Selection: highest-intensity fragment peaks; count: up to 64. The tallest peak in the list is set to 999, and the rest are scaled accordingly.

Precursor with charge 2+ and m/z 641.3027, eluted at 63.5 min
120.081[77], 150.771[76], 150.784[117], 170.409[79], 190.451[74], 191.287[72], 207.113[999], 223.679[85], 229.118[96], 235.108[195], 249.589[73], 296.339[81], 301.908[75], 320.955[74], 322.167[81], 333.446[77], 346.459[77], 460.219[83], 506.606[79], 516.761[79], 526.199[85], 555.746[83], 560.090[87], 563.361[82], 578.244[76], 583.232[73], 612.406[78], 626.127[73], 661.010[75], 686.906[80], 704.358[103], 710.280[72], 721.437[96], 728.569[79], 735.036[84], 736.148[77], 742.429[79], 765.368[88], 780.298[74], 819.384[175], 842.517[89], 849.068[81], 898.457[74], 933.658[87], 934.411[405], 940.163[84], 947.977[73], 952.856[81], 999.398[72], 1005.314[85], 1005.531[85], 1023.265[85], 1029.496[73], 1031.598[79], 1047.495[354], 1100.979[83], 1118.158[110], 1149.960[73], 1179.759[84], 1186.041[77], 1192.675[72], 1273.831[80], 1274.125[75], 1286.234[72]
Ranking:
1) SFLDDNGGESIK (90%)
Calculated mass: 1280.5885 Da; Error: +1.9 ppm; Share of listed intensity explained: 35%; Cleavages seen: 4 of 11; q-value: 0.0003; Source protein: Pyruvate kinase (CHLRE_05g234700v5, A0A2K3DST4); Protein positions: 2029-2040; Neutral mass: 1280.591 Da
Interpreted peaks:
m/z 704.36: y7+
m/z 819.38: y8+
m/z 934.41: y9+
m/z 1047.50: y10+
m/z 235.11: b2+
m/z 578.24: b5+
m/z 207.11: a2+
m/z 120.08: F immonium

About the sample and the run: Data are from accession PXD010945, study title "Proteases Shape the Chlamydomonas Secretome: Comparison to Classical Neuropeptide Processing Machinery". The sample is from Chlamydomonas reinhardtii. Conditions of this sample: material: soluble secretome of mating gametes; extract: SDS-PAGE gel slice, tryptic digest. Cleavage enzyme: trypsin. Note that the instrument was Orbitrap Fusion.